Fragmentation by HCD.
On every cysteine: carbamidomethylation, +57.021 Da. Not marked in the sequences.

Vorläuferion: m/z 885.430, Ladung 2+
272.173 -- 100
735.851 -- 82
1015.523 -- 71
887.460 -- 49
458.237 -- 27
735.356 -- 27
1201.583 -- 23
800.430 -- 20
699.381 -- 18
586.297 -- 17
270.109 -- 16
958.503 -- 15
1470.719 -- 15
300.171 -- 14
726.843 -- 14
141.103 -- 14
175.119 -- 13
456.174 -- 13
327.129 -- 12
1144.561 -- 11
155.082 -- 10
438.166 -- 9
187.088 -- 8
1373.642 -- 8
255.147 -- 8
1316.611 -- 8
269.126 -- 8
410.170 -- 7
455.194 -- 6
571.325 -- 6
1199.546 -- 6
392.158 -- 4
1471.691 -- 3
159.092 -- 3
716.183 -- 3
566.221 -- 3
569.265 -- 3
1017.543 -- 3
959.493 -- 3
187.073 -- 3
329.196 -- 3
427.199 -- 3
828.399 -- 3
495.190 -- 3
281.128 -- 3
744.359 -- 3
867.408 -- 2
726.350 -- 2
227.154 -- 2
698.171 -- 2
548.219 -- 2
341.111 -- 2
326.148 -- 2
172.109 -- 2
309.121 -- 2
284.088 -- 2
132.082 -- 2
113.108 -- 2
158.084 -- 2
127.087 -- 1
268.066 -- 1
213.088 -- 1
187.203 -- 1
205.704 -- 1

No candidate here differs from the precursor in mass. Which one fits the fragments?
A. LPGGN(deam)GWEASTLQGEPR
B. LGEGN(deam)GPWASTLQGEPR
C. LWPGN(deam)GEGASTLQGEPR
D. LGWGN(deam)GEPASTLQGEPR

Result: C, LWPGN(deam)GEGASTLQGEPR.

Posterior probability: 99%
Annotated peaks: y1 = 175.119, y2 = 272.173, y4 = 458.237, y5 = 586.297, y6 = 699.381, y7 = 800.430, y8 = 887.460, y9 = 958.503, y10 = 1015.523, y11 = 1144.561, y12 = 1201.583, y13 = 1316.611, y14 = 1373.642, y15^2 = 735.851, b2 = 300.171, y2-NH3 = 255.147, y15-H2O^2 = 726.843, int PG-CO = 127.087, int PG = 155.082, int GE = 187.073, int PGN(deam) = 270.109, int PGN(deam)G = 327.129, int PGN(deam)GE = 456.174, imm. W = 159.092